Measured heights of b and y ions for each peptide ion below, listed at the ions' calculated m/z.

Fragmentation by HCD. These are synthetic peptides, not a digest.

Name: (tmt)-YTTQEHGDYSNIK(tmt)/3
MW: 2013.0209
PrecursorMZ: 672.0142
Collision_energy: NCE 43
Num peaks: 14
376.2757 100 y1
393.2336 39 b1
489.3598 47 y2
494.2812 36 b2
495.2481 25 b6 2+
523.7589 9 b7 2+
581.2723 50 b8 2+
595.3289 57 b3
603.4027 33 y3
690.4348 38 y4
723.3875 79 b4
852.4301 94 b5
968.5250 12 y6
1025.5465 20 y7

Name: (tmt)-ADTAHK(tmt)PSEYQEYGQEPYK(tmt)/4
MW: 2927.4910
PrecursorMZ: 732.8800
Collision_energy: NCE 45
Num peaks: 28
270.1732 2 y2 2+
301.2073 10 b1
318.6996 12 y3 2+
361.5501 10 b6 3+
363.1926 7 b5 2+
376.2757 84 y1
393.9011 1 b7 3+
416.2343 42 b2
422.9117 4 b8 3+
465.9259 11 b9 3+
517.2819 24 b3
520.2804 4 b10 3+
539.3391 62 y2
541.8216 74 b6 2+
562.9666 4 b11 3+
588.3190 48 b4
605.9808 1 b12 3+
633.8640 5 b8 2+
636.3918 100 y3
698.3853 29 b9 2+
725.3780 25 b5
765.4344 8 y4
779.9169 10 b10 2+
843.9462 9 b11 2+
893.4930 1 y5
908.4675 6 b12 2+
950.5145 4 y6
1082.6359 4 b6

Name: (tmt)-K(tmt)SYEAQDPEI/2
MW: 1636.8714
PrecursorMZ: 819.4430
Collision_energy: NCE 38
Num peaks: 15
261.1445 2 y2
358.1973 14 y3
473.2242 3 y4
519.3052 9 b5 2+
583.3345 13 b6 2+
587.4281 6 b1
640.8480 100 b7 2+
674.4601 2 b2
689.3744 2 b8 2+
753.8957 6 b9 2+
837.5234 2 b3
966.5660 10 b4
1037.6031 6 b5
1165.6617 6 b6
1280.6887 14 b7